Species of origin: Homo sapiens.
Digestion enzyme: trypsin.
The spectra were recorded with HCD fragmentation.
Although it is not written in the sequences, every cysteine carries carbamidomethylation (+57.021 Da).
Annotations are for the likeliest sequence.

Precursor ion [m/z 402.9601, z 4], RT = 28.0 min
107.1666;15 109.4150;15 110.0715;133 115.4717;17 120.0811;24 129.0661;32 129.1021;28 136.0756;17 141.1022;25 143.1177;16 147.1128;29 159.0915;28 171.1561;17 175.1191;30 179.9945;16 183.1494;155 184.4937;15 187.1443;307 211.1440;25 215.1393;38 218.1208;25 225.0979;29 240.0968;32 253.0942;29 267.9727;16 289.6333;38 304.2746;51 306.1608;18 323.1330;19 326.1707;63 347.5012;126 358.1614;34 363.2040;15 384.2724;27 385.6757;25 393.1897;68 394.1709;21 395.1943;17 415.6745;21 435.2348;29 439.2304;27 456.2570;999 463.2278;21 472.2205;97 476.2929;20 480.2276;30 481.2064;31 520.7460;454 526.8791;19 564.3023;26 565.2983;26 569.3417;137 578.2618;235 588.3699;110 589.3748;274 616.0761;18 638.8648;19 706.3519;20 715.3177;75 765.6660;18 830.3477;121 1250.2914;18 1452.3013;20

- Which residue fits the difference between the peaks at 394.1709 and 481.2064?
  The separation is 87.0355, consistent with serine (S) at residue mass 87.0320.

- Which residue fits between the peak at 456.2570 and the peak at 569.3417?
  gap=113.0847; residue=leucine or isoleucine (L/I); residue mass=113.0841

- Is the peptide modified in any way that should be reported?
  None.

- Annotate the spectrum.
  imm(H)	110.0715
y1-H2O	129.1021
y1	147.1128
internal IP-CO	183.1494
internal IP	211.1440
internal DH-CO	225.0979
internal DH	253.0942
y5++	289.6333
internal DIP	326.1707
y9+++	347.5012
y6++	358.1614
y3	394.1709
y7++	415.6745
b4-NH3	439.2304
b4	456.2570
internal PIDH	463.2278
y8++	472.2205
y4	481.2064
y9++	520.7460
b5	569.3417
y5	578.2618
y6	715.3177
y7	830.3477

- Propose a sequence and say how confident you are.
  RIADIPIDHPSCSK
Estimated probability: 99%
Also possible: none in contention

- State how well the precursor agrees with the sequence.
  By calculation the m/z is 402.9595, which means an error of +1.4 ppm.

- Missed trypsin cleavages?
  1 skipped, after R1.